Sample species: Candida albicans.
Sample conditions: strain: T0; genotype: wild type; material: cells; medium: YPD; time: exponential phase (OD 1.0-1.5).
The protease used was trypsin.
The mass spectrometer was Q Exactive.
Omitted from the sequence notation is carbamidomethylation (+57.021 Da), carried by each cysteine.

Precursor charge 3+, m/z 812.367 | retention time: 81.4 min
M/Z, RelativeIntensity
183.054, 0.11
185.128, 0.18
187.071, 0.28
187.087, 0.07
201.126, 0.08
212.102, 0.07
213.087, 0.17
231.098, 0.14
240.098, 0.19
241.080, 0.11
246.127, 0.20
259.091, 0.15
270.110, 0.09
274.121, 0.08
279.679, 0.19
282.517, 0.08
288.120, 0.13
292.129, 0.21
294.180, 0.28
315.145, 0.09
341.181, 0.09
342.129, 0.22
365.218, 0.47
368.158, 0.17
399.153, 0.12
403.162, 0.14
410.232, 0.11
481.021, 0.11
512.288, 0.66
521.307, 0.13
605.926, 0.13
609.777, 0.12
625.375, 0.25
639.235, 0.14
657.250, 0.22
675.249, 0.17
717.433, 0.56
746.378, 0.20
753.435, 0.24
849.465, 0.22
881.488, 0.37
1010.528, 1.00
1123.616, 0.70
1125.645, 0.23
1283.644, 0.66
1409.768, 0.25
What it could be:
1. GETEEEYQWCIEQQLFAFK [high]
Mods: only the fixed ones
Formula: C110H155N25O36S
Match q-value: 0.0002
Protein's organism: Candida albicans
Residues whose order the peaks leave open: G1-E2, Y7-W9, F18-K19
Assignments:
187.07: b2
213.09: internal ET-H2O
231.10: internal ET
241.08: internal EE-H2O
246.13: internal CI-CO
259.09: internal EE
270.11: b3-H2O
274.12: internal CI
288.12: b3
292.13: internal YQ
294.18: y2
315.15: internal QW
365.22: y3
399.15: b4-H2O
403.16: internal CIE
512.29: y4
625.38: y5
675.25: b6
753.44: y6
881.49: y7
1010.53: y8
1123.62: y9
1283.64: y10